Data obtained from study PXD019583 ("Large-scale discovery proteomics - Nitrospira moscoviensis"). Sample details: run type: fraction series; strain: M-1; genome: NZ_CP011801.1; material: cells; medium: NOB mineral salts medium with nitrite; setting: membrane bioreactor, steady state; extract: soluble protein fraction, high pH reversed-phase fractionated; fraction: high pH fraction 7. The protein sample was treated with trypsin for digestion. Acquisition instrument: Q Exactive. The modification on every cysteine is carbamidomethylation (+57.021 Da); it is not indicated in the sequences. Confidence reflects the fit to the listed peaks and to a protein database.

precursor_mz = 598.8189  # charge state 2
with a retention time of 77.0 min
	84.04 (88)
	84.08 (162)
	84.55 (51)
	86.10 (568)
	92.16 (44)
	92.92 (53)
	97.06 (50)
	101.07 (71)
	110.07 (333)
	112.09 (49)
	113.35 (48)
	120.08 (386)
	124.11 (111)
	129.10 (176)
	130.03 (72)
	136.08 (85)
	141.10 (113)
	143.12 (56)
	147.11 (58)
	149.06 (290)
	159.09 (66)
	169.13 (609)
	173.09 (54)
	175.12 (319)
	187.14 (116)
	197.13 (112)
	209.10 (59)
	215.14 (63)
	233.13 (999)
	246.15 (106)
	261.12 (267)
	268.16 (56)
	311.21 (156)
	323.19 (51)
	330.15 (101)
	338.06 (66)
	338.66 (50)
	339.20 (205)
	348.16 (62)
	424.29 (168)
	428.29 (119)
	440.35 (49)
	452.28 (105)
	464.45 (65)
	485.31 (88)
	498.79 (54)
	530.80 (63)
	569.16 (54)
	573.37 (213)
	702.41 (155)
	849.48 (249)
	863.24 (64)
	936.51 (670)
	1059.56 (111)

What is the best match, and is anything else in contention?
M(+15.99)ISFETLLAR
Match confidence: near certain, 99%
Other contenders: n/a

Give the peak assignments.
{"233.13": "a2", "936.51": "y8", "86.10": "Imm-L/I", "120.08": "Imm-F", "175.12": "y1", "261.12": "b2", "849.48": "y7", "573.37": "y5", "702.41": "y6", "187.14": "internal-TL-CO", "197.13": "b2-CH4SO", "246.15": "y2", "330.15": "b3-H2O", "84.04": "Imm-E-H2O", "215.14": "internal-TL", "348.16": "b3", "112.09": "Imm-R-NH3"}

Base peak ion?
It is a2 at m/z 233.13: the first 2 residues (MI), charge 1+, minus CO.

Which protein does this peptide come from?
DNA gyrase subunit B (gyrB, A0A0K2G792), residues 605 to 614.

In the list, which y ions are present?
y1, y2, y5, y6, y7 and y8.